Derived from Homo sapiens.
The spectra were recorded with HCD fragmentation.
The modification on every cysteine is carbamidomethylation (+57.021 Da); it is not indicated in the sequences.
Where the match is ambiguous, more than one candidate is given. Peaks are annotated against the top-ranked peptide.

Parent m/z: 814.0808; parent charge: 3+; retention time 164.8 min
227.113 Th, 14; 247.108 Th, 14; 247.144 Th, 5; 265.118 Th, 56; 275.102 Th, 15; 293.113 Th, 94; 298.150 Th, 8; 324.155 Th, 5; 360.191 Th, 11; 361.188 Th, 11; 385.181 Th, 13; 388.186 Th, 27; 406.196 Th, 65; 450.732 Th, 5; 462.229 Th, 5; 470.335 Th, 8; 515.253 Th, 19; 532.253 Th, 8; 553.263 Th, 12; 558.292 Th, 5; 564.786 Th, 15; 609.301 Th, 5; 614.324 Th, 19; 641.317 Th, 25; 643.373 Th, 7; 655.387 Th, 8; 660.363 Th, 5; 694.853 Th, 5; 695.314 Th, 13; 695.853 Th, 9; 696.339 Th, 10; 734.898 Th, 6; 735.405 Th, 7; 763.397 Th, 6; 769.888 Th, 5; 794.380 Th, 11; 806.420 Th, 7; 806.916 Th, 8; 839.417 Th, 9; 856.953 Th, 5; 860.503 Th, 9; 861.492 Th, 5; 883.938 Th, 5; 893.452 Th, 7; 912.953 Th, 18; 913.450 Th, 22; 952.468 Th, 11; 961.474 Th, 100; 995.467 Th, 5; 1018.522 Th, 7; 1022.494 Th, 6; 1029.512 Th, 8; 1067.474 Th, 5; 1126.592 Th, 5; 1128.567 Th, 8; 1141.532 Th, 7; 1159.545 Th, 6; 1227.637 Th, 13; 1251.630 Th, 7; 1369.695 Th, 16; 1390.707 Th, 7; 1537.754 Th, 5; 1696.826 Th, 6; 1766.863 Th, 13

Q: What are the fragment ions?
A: 227.113: y(2) +AH, 298.150: y(3) +A, 385.181: y(4) +S, 532.253: y(5) +F, 695.314: y(6) +Y, 794.380: y(7) +V, 893.452: y(8) +V, 1022.494: y(9) +E, 1159.545: y(10) +H, 1369.695: y(12) +PL, 912.953: y(16)^2, 961.474: y(17)^2 +P, 293.113: b(2) +EY, 406.196: b(3) +L, 1141.532: y(10)-H2O, 952.468: y(17)-H2O^2, 275.102: b(2)-H2O, 388.186: b(3)-H2O, 265.118: a(2), 324.155: int PPE, 553.263: int PPETQ, 913.450: y(16)^2+i

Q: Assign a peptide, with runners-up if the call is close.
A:
#1 EYLLPPETQPLHEVVYFSAAH (0.99)

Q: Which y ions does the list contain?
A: y2, y3, y4, y5, y6, y7, y8, y9, y10, y12, y16 and y17.

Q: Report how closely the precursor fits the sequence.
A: Theoretical m/z = 814.0776, thus error = +3.9 ppm.

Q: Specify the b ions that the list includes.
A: b2 and b3.